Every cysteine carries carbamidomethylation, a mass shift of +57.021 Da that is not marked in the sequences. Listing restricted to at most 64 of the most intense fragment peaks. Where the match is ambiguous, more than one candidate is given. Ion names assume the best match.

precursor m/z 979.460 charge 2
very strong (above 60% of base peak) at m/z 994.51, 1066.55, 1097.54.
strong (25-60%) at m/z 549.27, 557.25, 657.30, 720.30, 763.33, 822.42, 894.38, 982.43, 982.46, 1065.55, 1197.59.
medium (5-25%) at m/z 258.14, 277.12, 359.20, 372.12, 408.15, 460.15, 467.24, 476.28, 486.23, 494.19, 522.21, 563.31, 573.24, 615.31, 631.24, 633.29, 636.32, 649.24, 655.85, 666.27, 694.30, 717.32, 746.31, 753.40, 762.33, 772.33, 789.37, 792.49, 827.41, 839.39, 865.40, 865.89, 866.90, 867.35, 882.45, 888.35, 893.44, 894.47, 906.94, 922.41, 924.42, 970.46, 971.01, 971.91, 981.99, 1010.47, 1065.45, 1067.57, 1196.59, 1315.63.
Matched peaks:
476.28 y4
563.31 y5 +S
822.42 y8 +AST
893.44 y9 +A
994.51 y10 +T
1065.55 y11 +A
1196.59 y12 +M
865.40 y16²⁺
633.29 b5
762.33 b6 +E
1065.45 b9 +MAT
258.14 y2-H2O
970.46 precursor-H2O²⁺
Top hit: LDFEQEMATAASTSSLEK
P(correct): 0.99
PTMs: none
Formula: C82H132N20O33S
Intensity explained: 23%
Bond coverage: 9 of 17
Neutral mass: 1956.905 Da
Order not fixed by the main ion series: L1-D2, F3-Q5, A11-T13, S15-K18

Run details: Sample origin: Adineta vaga. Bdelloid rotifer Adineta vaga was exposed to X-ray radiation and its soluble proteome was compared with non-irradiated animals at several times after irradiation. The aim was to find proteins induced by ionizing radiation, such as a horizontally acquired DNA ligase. Recorded for this sample: material: whole animal soluble protein extract. Proteins were digested with trypsin. Instrument = timsTOF Pro.